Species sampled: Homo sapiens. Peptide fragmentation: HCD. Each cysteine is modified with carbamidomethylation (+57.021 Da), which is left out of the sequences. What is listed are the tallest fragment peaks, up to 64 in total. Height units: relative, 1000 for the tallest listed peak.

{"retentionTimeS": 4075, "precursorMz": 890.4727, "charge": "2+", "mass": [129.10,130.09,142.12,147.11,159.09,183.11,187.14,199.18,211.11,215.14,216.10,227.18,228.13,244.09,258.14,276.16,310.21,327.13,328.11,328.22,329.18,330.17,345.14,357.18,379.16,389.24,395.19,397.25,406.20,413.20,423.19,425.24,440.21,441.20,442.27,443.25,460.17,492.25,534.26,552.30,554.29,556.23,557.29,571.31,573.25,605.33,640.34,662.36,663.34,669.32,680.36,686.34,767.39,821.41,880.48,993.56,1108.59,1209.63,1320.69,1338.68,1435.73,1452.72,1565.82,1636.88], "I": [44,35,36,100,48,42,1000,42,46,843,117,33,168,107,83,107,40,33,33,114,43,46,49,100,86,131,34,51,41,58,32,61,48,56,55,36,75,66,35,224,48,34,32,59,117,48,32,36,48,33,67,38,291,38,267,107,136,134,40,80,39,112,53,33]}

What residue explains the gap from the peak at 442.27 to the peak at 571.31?
The gap comes to 129.04. The residue that fits is glutamate (E), residue mass 129.04.

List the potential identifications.
TLLNETDILSQYLEK (prob. 0.99)

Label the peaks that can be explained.
y1	147.11
y2	276.16
y3	389.24
y4	552.30
y5	680.36
y6	767.39
y7	880.48
y8	993.56
y9	1108.59
y10	1209.63
y11	1338.68
y12	1452.72
b2	215.14
b3	328.22
b4	442.27
b5	571.31
y1-H2O	129.10
y1-NH3	130.09
y2-H2O	258.14
y5-H2O	662.36
y5-NH3	663.34
b3-H2O	310.21
b4-NH3	425.24
b5-NH3	554.29
a2	187.14
internal LL-CO	199.18
internal SQ	216.10
internal LL	227.18
internal LN	228.13
internal NE	244.09
internal NET-H2O	327.13
internal LSQ	329.18
internal TDI	330.17
internal NET	345.14
internal LNE	357.18
internal SQY	379.16
internal YLE	406.20
internal TDIL	443.25
internal NETD	460.17
internal LSQY	492.25
internal QYLE	534.26

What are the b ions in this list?
b2, b3, b4 and b5.

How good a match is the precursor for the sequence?
Error in ppm: +0.4 (calculated m/z 890.4724).